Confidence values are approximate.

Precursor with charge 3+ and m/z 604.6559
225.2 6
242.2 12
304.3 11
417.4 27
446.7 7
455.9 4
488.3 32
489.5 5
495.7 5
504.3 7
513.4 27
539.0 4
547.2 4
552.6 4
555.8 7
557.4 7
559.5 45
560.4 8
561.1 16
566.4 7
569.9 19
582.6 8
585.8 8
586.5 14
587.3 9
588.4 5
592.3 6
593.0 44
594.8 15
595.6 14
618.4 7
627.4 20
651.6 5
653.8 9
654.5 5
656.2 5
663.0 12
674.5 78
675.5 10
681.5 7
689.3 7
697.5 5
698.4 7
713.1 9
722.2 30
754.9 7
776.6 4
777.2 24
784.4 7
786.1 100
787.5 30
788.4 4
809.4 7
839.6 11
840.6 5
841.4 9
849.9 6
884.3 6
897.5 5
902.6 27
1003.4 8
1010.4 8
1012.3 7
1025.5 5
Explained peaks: 304.3 y2 +ER | 417.4 y3 +I | 488.3 y4 +A | 559.5 y5 +A | 674.5 y6 +D | 787.5 y7 +L | 902.6 y8 +D | 722.2 y13++ | 786.1 y14++ +K | 242.2 b2 +LQ | 681.5 b6 | 455.9 b8++ +QT | 513.4 b9++ +D | 569.9 b10++ +L | 627.4 b11++ +D | 663.0 b12++ +A | 698.4 b13++ +A | 754.9 b14++ +I | 713.1 y13-H2O++ | 777.2 y14-H2O++ | 653.8 b12-H2O++ | 561.1 b10-H2O++ or y15-H2O+++ | 560.4 y5 13C | 675.5 y6 13C | 788.4 y7 13C
Top hit: LQKPVDQTDLDAAIER
Probability correct: 0.99
Modifications: none
Elemental formula: C77H130N22O28
Mass error: +1.9 ppm
Explained intensity: 65%
Bonds covered: 10 of 15
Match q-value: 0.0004
Peptide ends: one end was not made by the enzyme

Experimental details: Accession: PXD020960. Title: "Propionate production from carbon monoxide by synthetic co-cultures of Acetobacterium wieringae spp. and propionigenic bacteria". Species listed for the study: Acetobacterium wieringae and Anaerotignum neopropionicum DSM 3847. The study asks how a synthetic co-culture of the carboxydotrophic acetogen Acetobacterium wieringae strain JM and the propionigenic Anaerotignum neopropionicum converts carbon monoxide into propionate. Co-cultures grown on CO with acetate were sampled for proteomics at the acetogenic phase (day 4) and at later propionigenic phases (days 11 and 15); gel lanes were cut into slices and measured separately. Recorded for this sample: strain: Acetobacterium wieringae strain JM + Anaerotignum neopropionicum DSM 3847; material: cell pellet; treatment: carbon monoxide with 20 mM acetate; medium: basal medium with 1 mM formate, 0.1 g/L yeast extract, 20 mM acetate, CO/N2/CO2 (50:30:20) headspace; time: day 15; extract: SDS lysate, in-gel trypsin digest; fraction: gel slice 3. The protease here was trypsin. Mass spectrometer: LTQ Orbitrap. Fragmentation method: CID. Expect fragment mass errors of up to 0.5 m/z.